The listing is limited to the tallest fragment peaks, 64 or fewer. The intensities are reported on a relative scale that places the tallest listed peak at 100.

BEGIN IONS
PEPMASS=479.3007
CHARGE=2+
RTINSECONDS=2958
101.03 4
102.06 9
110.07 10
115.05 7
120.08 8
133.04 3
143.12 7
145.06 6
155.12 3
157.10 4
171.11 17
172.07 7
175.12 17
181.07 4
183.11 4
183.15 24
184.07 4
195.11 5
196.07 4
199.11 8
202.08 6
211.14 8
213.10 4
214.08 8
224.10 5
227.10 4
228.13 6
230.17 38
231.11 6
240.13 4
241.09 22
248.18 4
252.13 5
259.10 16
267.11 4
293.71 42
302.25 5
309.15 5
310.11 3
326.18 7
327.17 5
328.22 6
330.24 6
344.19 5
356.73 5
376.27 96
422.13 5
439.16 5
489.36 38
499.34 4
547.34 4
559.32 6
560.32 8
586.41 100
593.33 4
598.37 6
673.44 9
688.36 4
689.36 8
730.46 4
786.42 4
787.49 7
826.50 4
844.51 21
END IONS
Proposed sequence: IGGGSPIK[TMT6plex]
Est. probability: 99%
Calculated mass: 956.5858 Da; Precursor mass error: +1.1 ppm; Matched intensity: 60%; Backbone bonds with an ion: 7 of 7; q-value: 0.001; Measured neutral mass: 956.587 Da
Fragment annotation: y3 586.41, y1 376.27, tag ion 230.17, y2 489.36, int PI-CO 183.15, y7 844.51, b2 171.11, int GGGS 259.10, y4 673.44, int PI 211.14, int GGG 172.07, a2 143.12, y6 787.49, int GG 115.05, int GGS 202.08, y4-H2O^2 328.22, b3 228.13, int GS 145.06, y5-H2O^2 356.73, y5 730.46, int GGS-H2O 184.07, y7-H2O 826.50

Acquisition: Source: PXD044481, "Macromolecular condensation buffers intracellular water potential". In terms of species, the sample is from Mus musculus. The sample was digested using trypsin. The instrument was Q Exactive, and the fragmentation method was HCD.